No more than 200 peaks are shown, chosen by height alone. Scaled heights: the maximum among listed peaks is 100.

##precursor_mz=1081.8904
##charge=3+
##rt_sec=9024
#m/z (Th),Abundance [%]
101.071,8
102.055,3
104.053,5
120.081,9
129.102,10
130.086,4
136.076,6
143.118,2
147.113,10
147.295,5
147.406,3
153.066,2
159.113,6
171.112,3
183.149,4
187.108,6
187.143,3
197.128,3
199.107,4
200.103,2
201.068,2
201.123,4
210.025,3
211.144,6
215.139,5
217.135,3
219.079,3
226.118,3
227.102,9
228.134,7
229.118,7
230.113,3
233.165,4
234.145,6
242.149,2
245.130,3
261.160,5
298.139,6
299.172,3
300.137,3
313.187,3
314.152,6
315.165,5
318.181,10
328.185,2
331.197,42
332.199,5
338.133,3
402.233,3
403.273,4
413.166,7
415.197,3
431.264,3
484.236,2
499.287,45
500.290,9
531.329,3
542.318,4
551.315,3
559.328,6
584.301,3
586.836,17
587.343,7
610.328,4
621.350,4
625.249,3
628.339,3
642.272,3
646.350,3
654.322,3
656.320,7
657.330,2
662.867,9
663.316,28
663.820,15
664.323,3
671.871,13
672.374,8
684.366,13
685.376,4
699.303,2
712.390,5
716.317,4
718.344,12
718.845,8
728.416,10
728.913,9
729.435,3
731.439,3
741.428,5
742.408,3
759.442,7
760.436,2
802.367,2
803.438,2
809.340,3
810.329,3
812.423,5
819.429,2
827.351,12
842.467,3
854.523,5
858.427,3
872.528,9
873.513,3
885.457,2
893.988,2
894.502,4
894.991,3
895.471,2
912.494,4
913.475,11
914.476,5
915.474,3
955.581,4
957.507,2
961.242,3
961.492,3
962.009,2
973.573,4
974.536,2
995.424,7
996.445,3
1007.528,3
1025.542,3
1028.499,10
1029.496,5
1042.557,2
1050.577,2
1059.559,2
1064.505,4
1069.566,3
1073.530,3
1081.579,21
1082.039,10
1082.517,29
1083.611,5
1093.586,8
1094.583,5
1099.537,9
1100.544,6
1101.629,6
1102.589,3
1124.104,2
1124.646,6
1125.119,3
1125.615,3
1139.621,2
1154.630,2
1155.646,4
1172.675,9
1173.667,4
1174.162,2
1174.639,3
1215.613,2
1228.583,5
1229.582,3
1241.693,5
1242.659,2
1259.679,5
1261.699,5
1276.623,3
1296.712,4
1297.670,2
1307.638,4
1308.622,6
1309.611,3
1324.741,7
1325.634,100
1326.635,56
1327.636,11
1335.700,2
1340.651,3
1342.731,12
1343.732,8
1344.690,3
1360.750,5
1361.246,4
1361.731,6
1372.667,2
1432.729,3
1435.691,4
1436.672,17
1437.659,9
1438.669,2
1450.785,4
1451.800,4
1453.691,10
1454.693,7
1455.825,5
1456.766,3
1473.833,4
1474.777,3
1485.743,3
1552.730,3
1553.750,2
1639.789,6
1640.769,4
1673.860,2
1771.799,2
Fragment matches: 101.071 imm(Q); 102.055 imm(E); 104.053 imm(M); 120.081 imm(F); 129.102 y1-H2O+; 130.086 y1-NH3+; 143.118 int. GL-CO; 147.113 y1+; 159.113 int. SV-CO; 171.112 int. GL; 187.108 int. SV; 187.143 int. LT-CO; 197.128 int. LT-H2O; 199.107 int. PE-CO; 200.103 int. QA; 201.068 int. MS-H2O; 201.123 int. SL; 215.139 int. LT; 217.135 int. LM-CO; 219.079 int. MS; 226.118 int. QP; 227.102 int. PE; 228.134 int. VQ; 230.113 int. TQ; 233.165 a2+; 234.145 y2+; 242.149 int. LGA; 245.130 int. LM; 261.160 b2+; 298.139 int. PEA; 299.172 int. GLGA; 313.187 y3-H2O+; 315.165 int. SVQ; 318.181 b3+; 331.197 y3+; 332.199 y3+ 13C; 402.233 y4+; 403.273 a4+; 413.166 int. PEAD; 431.264 b4+; 499.287 y5+; 500.290 y5+ 13C; 531.329 a6+; 559.328 b6+; 628.339 b7-H2O+; 642.272 int. PEADTQ; 646.350 b7+; 654.322 y13-H2O++; 663.316 y13++; 663.820 y13++ 13C; 664.323 y13++ 13C2; 684.366 y7+; 685.376 y7+ 13C; 718.344 y14-H2O++; 718.845 y14-H2O++ 13C; 741.428 b8-H2O+; 759.442 b8+; 812.423 y8+; 854.523 b9-H2O+; 872.528 b9+; 895.471 y9-H2O+; 913.475 y9+; 914.476 y9+ 13C; 915.474 y9+ 13C2; 973.573 b10+; 1028.499 y10+; 1029.496 y10+ 13C; 1083.611 b11-H2O+; 1099.537 y11+; 1100.544 y11+ 13C; 1101.629 b11+; 1155.646 b12-NH3+; 1172.675 b12+; 1228.583 y12+; 1229.582 y12+ 13C; 1241.693 b13-H2O+; 1242.659 b13-NH3+; 1325.634 y13+; 1326.635 y13+ 13C; 1327.636 y13+ 13C2; 1342.731 b14-H2O+; 1343.732 b14-H2O+ 13C; 1360.750 b14+; 1435.691 y14-H2O+; 1436.672 y14-NH3+; 1453.691 y14+; 1454.693 y14+ 13C; 1455.825 b15-H2O+; 1473.833 b15+; 1639.789 y16+
Possible identities:
1. LFGLGASLLTQASTLMSVQPEADTQGQPAPSK, probability 0.99
Chemical formula: C141H231N37O48S
Explained intensity: 61%
Cleavages seen: 26 of 31
From protein: Protein bassoon (BSN, Q9UPA5)
Residues the ladder does not order: L1-F2, G5-A6, S13-T14, S17-V18, G26-Q27

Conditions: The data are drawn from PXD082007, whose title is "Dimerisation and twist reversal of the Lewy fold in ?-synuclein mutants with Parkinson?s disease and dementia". Source species: Homo sapiens. Recorded for this sample: material: brain; extract: sarkosyl-insoluble fraction; clinical group: Parkinson's disease; method: label-free LC-MS/MS, Q Exactive Plus. The proteins were cleaved with trypsin. Which fragmentation method? HCD.